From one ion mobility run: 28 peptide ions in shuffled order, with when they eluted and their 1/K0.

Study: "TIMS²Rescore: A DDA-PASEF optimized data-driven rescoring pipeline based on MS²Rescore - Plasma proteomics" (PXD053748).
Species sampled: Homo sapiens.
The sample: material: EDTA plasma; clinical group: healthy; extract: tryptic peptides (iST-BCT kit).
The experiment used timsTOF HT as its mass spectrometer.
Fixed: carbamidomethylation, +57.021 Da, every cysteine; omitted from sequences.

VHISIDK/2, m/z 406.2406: 19.7 min, 1/K0 0.768
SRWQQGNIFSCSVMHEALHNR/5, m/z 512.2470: 45.9 min, 1/K0 0.806
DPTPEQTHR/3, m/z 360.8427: 5.7 min, 1/K0 0.673
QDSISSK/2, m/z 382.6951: 2.7 min, 1/K0 0.741
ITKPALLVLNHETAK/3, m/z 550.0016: 38.3 min, 1/K0 0.883
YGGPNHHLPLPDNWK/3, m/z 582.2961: 40.7 min, 1/K0 0.791
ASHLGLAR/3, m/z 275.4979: 11.6 min, 1/K0 0.673
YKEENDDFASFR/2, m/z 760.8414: 31.4 min, 1/K0 1.005
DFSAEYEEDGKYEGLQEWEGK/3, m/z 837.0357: 47.4 min, 1/K0 0.944
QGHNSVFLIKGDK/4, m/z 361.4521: 23.9 min, 1/K0 0.732
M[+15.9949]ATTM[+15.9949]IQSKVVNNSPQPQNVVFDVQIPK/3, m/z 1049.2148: 49.1 min, 1/K0 1.075
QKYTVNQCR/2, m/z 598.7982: 6.9 min, 1/K0 0.886
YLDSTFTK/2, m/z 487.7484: 28.6 min, 1/K0 0.867
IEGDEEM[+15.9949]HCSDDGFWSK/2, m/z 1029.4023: 32.2 min, 1/K0 1.156
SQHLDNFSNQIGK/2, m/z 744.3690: 25.9 min, 1/K0 1.002
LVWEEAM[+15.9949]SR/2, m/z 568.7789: 32.8 min, 1/K0 0.883
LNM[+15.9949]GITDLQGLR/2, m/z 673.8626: 45.8 min, 1/K0 1.000
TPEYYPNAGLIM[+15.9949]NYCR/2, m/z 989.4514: 47.5 min, 1/K0 1.179
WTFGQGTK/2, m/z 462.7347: 29.7 min, 1/K0 0.800
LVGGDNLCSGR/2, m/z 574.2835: 20.0 min, 1/K0 0.872
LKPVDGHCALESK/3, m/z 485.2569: 15.4 min, 1/K0 0.812
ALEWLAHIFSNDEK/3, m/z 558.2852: 51.7 min, 1/K0 0.826
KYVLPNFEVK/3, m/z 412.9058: 45.9 min, 1/K0 0.772
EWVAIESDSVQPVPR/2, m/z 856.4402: 47.7 min, 1/K0 1.114
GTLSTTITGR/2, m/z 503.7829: 25.1 min, 1/K0 0.848
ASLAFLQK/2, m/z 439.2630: 43.4 min, 1/K0 0.793
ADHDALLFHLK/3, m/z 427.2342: 43.3 min, 1/K0 0.762
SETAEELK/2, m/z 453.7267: 9.5 min, 1/K0 0.792